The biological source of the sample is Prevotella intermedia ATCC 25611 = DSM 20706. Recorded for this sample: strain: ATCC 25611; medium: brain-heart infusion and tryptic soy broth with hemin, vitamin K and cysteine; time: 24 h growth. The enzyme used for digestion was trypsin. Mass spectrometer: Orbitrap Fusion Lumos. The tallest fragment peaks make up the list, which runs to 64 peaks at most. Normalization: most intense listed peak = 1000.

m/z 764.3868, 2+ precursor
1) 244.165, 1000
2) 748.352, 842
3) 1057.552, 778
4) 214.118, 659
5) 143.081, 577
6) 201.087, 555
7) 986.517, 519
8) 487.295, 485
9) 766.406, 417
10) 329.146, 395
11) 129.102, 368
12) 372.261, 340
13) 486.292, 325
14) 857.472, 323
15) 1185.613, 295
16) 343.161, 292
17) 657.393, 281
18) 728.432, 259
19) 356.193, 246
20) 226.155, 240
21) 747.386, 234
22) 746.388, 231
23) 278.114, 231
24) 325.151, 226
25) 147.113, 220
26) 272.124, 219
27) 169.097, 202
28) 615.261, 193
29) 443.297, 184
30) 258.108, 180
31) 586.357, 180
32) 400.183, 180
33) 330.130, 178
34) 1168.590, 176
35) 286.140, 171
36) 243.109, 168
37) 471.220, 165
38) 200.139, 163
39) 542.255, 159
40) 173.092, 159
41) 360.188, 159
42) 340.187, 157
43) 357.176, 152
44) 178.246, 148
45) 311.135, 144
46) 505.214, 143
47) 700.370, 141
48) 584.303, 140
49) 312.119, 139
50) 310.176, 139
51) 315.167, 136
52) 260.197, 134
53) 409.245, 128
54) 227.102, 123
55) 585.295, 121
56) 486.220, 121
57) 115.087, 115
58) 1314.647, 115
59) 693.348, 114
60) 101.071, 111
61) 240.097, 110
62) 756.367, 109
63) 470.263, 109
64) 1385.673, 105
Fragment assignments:
- 147.113: y1
- 244.165: y2
- 372.261: y3
- 443.297: y4
- 586.357: y5
- 657.393: y6
- 728.432: y7
- 857.472: y8
- 986.517: y9
- 1057.552: y10
- 1185.613: y11
- 1314.647: y12
- 693.348: y13^2
- 143.081: b2
- 214.118: b3
- 343.161: b4
- 471.220: b5
- 542.255: b6
- 129.102: y1-H2O
- 226.155: y2-H2O
- 1168.590: y11-NH3
- 584.303: y11-H2O^2
- 325.151: b4-H2O
- 115.087: a2
- 315.167: a4
- 173.092: int(AE-CO)
- 200.139: int(AK)
- 201.087: int(AE)
- 240.097: int(EQ-H2O)
- 258.108: int(EQ)
- 272.124: int(AAE)
- 286.140: int(AAE(+14.02))
- 311.135: int(AEQ-H2O)
- 312.119: int(AEE-H2O)
- 329.146: int(AEQ)
- 330.130: int(AEE)
- 357.176: int(AAE(+14.02)A)
- 400.183: int(AAEQ)
- 101.071: imm(Q)
Top hit: AAAEQAEEAAE(+14.02)AKPK, highly likely
Elemental formula: C64H106N18O25
Calculated mass: 1526.7577 Da
Precursor mass error: +0.9 ppm
Share of listed intensity explained: 66%
Backbone bonds with an ion: 13 of 14
Protein match: Small ribosomal subunit protein uS2 (rpsB, A0A2G9IGJ8)
Protein positions: 237-251
Protein's organism: Prevotella intermedia
Order taken from the database: none